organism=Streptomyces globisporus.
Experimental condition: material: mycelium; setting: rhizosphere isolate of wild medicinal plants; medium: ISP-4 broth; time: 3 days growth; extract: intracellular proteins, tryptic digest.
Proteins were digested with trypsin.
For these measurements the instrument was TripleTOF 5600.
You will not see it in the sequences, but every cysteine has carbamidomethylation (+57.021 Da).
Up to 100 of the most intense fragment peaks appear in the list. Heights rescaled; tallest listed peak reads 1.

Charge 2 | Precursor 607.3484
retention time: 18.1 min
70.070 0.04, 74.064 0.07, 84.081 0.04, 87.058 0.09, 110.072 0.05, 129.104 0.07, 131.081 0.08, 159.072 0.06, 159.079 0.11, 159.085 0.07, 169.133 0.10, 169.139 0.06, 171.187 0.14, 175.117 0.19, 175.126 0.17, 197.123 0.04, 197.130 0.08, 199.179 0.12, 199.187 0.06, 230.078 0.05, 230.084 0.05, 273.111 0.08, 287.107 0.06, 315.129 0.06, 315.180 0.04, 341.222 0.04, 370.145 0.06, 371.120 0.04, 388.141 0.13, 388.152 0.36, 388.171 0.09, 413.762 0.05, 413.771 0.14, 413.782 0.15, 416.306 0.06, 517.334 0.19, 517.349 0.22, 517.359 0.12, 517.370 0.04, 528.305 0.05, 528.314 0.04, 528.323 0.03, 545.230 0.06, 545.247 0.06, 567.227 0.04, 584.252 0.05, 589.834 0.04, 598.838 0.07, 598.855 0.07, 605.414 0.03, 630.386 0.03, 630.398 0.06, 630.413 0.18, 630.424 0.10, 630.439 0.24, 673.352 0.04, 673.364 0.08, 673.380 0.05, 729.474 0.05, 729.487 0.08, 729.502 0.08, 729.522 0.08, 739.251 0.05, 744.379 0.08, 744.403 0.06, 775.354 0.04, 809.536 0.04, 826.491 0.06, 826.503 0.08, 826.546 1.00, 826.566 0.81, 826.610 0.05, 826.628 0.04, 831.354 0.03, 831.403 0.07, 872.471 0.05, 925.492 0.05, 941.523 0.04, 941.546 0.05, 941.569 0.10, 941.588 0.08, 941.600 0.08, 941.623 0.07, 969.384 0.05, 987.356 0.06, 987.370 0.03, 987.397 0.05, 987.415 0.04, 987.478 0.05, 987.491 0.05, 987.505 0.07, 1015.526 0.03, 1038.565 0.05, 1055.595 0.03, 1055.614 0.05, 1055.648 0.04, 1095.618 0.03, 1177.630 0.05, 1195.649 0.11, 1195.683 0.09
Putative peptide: TGNDPVITLKR
Assignment confidence: confident
Next best: -
Chemical formula: C52H92N16O17
Monoisotopic mass: 1212.6826 Da
Precursor mass error: -0.3 ppm
Share of listed intensity explained: 28%
Bonds covered: 8 of 10
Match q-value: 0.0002
Measured neutral mass: 1212.682 Da
Fragment ions:
* 826.546 = y7
* 517.349 = y4
* 175.117 = y1
* 413.782 = y7^2
* 388.141 = b4
* 159.079 = b2
* 941.569 = y8
* 630.424 = y5
* 131.081 = a2
* 729.502 = y6
* 598.838 = precursor-NH3^2
* 416.306 = y3
* 1055.614 = y9
* 84.081 = imm. K-NH3
* 528.314 = y9^2
* 809.536 = y7-NH3
* 371.120 = b4-NH3
* 1095.618 = y10-NH3